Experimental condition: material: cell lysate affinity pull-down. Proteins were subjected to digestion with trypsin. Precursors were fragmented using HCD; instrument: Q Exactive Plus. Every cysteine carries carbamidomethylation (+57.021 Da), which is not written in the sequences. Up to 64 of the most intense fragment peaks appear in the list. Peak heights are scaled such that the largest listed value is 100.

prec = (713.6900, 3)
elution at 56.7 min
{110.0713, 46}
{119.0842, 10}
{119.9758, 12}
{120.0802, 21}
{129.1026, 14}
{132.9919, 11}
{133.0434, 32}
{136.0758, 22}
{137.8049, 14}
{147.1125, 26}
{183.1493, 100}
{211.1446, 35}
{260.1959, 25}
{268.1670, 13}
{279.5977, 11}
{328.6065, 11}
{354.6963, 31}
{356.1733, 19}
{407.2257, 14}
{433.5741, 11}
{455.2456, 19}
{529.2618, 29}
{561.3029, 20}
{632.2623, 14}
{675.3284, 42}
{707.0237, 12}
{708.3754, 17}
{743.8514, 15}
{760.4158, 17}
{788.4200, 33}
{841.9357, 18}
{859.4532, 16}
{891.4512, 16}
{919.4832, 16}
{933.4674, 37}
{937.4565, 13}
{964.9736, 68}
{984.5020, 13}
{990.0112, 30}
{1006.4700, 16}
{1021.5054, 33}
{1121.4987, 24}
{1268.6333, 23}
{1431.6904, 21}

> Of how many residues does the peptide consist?
A total of 19 residues.

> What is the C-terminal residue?
Lysine (K).

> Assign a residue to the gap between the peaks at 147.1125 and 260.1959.
gap=113.0834; residue=leucine or isoleucine (L/I); residue mass=113.0841

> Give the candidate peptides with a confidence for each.
PLGGFVHYGEVTNDFVM[Oxidation]LK - 99%

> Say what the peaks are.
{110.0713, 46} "immonium H"
{119.0842, 10} "?"
{119.9758, 12} "?"
{120.0802, 21} "immonium F"
{129.1026, 14} "y1-H2O+"
{132.9919, 11} "?"
{133.0434, 32} "?"
{136.0758, 22} "immonium Y"
{137.8049, 14} "?"
{147.1125, 26} "y1+"
{183.1493, 100} "a2+"
{211.1446, 35} "b2+"
{260.1959, 25} "y2+"
{268.1670, 13} "b3+"
{279.5977, 11} "?"
{328.6065, 11} "?"
{354.6963, 31} "b7++"
{356.1733, 19} "?"
{407.2257, 14} "y3+"
{433.5741, 11} "?"
{455.2456, 19} "?"
{529.2618, 29} "b10++"
{561.3029, 20} "?"
{632.2623, 14} "?"
{675.3284, 42} "?"
{707.0237, 12} "?"
{708.3754, 17} "b7+"
{743.8514, 15} "b14++"
{760.4158, 17} "?"
{788.4200, 33} "?"
{841.9357, 18} "?"
{859.4532, 16} "?"
{891.4512, 16} "?"
{919.4832, 16} "?"
{933.4674, 37} "?"
{937.4565, 13} "?"
{964.9736, 68} "y17++"
{984.5020, 13} "?"
{990.0112, 30} "?"
{1006.4700, 16} "?"
{1021.5054, 33} "y18++"
{1121.4987, 24} "?"
{1268.6333, 23} "y11+"
{1431.6904, 21} "y12+"

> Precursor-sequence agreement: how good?
Calc. m/z 713.6908, error -1.2 ppm.

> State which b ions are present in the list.
b2, b3, b7, b10 and b14.

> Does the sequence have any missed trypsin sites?
None.